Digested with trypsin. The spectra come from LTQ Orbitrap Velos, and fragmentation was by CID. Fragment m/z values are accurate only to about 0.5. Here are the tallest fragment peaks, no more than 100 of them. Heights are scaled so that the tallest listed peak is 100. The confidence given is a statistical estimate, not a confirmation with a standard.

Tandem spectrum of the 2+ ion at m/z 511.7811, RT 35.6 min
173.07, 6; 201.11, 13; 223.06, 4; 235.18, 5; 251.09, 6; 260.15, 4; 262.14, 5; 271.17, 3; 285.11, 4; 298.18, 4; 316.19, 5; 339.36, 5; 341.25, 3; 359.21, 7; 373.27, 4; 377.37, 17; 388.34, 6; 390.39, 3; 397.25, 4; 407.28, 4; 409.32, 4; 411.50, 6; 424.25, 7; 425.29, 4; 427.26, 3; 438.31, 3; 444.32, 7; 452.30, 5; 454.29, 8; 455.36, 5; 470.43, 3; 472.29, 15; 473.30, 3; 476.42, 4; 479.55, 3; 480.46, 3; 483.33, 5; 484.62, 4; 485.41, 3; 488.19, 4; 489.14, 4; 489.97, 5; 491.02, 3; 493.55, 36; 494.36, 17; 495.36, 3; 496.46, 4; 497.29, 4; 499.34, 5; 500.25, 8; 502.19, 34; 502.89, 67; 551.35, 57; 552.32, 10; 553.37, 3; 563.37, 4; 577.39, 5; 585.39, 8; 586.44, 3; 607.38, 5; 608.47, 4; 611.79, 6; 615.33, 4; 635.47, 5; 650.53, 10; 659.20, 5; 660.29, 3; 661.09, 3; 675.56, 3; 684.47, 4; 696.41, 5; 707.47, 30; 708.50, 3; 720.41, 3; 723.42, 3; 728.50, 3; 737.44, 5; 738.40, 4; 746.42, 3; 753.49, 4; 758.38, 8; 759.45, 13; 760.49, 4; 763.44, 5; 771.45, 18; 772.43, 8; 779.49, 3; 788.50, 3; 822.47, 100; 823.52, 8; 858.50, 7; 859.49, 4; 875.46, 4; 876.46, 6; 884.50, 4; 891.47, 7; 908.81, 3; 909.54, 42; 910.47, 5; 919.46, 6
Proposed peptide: ISDGVYQLK 0.99
Chemical formula: C46H75N11O15 | Theoretical neutral mass: 1021.5444 Da | Precursor error: +3.2 ppm | Intensity explained: 49% | Cleavages seen: 8 of 8 | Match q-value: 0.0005 | Residues the ladder does not order: none
Annotated peaks:
  822.47 y7
  502.89 precursor-H2O^2
  551.35 y4
  909.54 y8
  707.47 y6
  472.29 b5
  201.11 b2
  650.53 y5
  552.32 y4 iso1
  454.29 b5-H2O
  823.52 y7 iso1
  891.47 y8-H2O
  858.50 b8-H2O
  876.46 b8
  388.34 y3
  316.19 b3
  910.47 y8 iso1
  763.44 b7
  260.15 y2
  373.27 b4
  298.18 b3-H2O
  746.42 b7-NH3
  473.30 b5 iso1
  708.50 y6 iso1